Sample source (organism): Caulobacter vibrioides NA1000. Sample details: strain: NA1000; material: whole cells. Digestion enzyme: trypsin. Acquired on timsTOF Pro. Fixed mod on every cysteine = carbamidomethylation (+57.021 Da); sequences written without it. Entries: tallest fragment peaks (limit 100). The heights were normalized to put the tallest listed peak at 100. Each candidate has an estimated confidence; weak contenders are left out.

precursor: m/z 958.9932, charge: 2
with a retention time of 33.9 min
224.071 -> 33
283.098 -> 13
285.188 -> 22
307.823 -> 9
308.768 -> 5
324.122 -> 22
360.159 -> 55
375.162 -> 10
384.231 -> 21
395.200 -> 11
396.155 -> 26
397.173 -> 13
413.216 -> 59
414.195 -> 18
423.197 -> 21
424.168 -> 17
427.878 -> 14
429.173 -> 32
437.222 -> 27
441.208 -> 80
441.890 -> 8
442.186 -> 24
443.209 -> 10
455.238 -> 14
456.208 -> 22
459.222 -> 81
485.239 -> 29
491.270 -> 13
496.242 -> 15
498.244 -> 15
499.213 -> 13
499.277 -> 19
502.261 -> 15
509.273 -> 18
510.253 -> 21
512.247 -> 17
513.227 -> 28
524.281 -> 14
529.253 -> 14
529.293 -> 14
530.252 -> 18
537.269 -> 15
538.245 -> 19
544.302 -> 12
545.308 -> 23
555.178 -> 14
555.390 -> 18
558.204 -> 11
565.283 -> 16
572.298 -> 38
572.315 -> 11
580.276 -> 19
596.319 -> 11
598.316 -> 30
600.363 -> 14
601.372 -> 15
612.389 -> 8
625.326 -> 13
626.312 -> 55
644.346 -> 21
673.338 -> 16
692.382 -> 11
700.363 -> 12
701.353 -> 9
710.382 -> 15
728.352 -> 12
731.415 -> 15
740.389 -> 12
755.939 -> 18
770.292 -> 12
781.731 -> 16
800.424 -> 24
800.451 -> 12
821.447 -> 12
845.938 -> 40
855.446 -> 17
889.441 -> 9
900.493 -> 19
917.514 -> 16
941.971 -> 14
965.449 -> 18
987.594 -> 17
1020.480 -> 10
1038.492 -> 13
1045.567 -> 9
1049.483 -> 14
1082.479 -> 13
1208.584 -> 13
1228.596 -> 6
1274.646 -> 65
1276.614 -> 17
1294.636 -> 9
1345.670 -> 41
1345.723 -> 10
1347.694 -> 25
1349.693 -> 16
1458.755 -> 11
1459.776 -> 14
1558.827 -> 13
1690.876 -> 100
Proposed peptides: {"NGSTVIAGDGQVSMGPTVVK": 0.90}
Modifications: none; Formula: C80H137N23O29S; Intensity explained: 29%; Backbone bonds with an ion: 9 of 19; Protein: ATP-dependent protease subunit HslV (hslV, Q9A239); Protein's organism: Caulobacter vibrioides; Order not fixed by the main ion series: N1-T4, D9-G10, V12-S13, G15-K20
Identified fragments: 600.363 is y(6) | 731.415 is y(7) | 917.514 is y(9) | 1045.567 is y(10) | 1274.646 is y(13) | 1345.670 is y(14) | 673.338 is y(14)++ | 1458.755 is y(15) | 360.159 is b(4) | 459.222 is b(5) | 572.298 is b(6) | 700.363 is b(8) | 800.424 is y(8)-H2O | 900.493 is y(9)-NH3 | 441.208 is b(5)-H2O | 442.186 is b(5)-NH3 | 625.326 is b(7)-H2O | 626.312 is b(7)-NH3